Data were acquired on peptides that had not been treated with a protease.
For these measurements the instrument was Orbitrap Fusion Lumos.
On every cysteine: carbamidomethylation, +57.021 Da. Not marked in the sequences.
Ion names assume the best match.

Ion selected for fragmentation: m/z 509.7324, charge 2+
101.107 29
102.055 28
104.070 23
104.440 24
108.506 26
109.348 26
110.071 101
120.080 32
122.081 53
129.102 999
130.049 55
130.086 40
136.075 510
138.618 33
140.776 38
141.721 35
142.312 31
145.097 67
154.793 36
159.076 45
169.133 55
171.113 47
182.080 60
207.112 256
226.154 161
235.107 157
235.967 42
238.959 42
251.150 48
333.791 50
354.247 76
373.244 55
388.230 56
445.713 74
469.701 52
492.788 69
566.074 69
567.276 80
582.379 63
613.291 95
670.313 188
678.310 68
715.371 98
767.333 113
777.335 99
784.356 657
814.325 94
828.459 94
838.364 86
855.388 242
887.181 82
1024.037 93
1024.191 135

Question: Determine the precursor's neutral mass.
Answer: 1017.450 Da, where the mass equals 2 times (m/z − 1.00728).

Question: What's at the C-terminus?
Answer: Tyrosine (Y)

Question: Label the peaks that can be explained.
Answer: 136.08 immonium Y, 182.08 y1, 207.11 a2, 235.11 b2, 613.29 y5, 670.31 y6, 767.33 y7-NH3, 784.36 y7, 838.36 y8-NH3, 855.39 y8

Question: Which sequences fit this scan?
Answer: {"YANGSSTRY": "99%"}

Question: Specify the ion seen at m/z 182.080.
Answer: The peak at m/z 182.080 comes from y1, that is, the last residue (Y), charge 1+.

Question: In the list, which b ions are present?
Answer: b2.